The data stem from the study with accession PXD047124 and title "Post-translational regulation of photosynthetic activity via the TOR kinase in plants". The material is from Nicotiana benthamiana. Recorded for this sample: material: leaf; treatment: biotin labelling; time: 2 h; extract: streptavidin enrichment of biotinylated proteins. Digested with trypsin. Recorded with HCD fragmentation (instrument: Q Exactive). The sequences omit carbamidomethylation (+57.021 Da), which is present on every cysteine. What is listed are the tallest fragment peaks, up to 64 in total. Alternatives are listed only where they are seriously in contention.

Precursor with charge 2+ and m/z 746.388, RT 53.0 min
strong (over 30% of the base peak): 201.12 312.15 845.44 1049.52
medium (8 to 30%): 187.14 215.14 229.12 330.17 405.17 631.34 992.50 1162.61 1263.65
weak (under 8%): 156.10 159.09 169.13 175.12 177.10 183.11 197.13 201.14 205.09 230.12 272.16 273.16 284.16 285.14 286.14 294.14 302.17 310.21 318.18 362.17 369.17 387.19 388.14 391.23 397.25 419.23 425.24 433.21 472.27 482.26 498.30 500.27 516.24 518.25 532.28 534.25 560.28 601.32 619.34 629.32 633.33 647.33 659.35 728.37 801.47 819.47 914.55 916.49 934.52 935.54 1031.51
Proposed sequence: DITLGFVDLLRDD
Confidence: almost certain, 99%
Not ruled out: none
PTMs: none
Molecular formula: C66H106N16O23
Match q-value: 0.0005
Neutral mass: 1490.761 Da
Termini: one end was not made by the enzyme
Residues whose order the peaks leave open: D1-I2, V7-D8, R11-D13
Annotation: 405.17: y3+ | 518.25: y4+ | 631.34: y5+ | 845.44: y7+ | 992.50: y8+ | 1049.52: y9+ | 1162.61: y10+ | 1263.65: y11+ | 229.12: b2+ | 330.17: b3+ | 500.27: b5+ | 647.33: b6+ | 388.14: y3-NH3+ | 1031.51: y9-H2O+ | 312.15: b3-H2O+ | 425.24: b4-H2O+ | 482.26: b5-H2O+ | 629.32: b6-H2O+ | 201.12: a2+ | 302.17: a3+ | 472.27: a5+ | 619.34: a6+ | 177.10: int(GF-CO) | 187.14: int(IT-CO) | 197.13: int(IT-H2O) | 205.09: int(GF) | 215.14: int(IT) | 272.16: int(TLG) | 318.18: int(LGF) | 362.17: int(FVD) | 419.23: int(TLGF) | 498.30: int(DLLR)